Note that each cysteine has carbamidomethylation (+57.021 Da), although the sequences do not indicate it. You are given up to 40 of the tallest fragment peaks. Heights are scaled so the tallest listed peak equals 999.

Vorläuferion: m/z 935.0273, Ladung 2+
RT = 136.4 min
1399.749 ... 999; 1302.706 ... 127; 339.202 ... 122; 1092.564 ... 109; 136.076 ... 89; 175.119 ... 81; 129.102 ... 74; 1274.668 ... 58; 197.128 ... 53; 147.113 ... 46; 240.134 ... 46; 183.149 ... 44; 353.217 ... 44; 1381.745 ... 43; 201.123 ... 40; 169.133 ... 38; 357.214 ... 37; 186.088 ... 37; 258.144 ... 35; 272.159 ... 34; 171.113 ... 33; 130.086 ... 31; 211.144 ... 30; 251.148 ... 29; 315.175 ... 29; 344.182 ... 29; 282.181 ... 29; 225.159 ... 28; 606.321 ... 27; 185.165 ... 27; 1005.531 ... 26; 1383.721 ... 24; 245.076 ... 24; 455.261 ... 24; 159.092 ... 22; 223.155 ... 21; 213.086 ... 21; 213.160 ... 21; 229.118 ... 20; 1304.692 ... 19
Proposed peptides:
1. IGISVPPLSASQLASSSVR (85%)
Theoretical neutral mass: 1868.0367 Da
Mass error: +1.8 ppm
Explained intensity: 69%
Observed mass: 1868.040 Da
Peak assignments:
1399.749 ... 999 (y14+); 1302.706 ... 127 (y13+); 339.202 ... 122 (none); 1092.564 ... 109 (y11+); 136.076 ... 89 (none); 175.119 ... 81 (y1+); 129.102 ... 74 (none); 1274.668 ... 58 (none); 197.128 ... 53 (int VP); 147.113 ... 46 (none); 240.134 ... 46 (int GIS-H2O); 183.149 ... 44 (int PL-CO); 353.217 ... 44 (b4-H2O+); 1381.745 ... 43 (y14-H2O+); 201.123 ... 40 (int IS); 169.133 ... 38 (int VP-CO); 357.214 ... 37 (int GISV); 186.088 ... 37 (none); 258.144 ... 35 (int GIS); 272.159 ... 34 (int LSA); 171.113 ... 33 (b2+); 130.086 ... 31 (none); 211.144 ... 30 (int PL); 251.148 ... 29 (none); 315.175 ... 29 (none); 344.182 ... 29 (none); 282.181 ... 29 (none); 225.159 ... 28 (none); 606.321 ... 27 (y6+); 185.165 ... 27 (none); 1005.531 ... 26 (y10+); 1383.721 ... 24 (none); 245.076 ... 24 (none); 455.261 ... 24 (none); 159.092 ... 22 (none); 223.155 ... 21 (none); 213.086 ... 21 (none); 213.160 ... 21 (none); 229.118 ... 20 (none); 1304.692 ... 19 (none)

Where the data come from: The sample material stems from Schistosoma mansoni. Recorded for this sample: material: male posterior third (back end); time: adult, 45 days after mouse infection; sex: male. Cleavage enzyme: trypsin.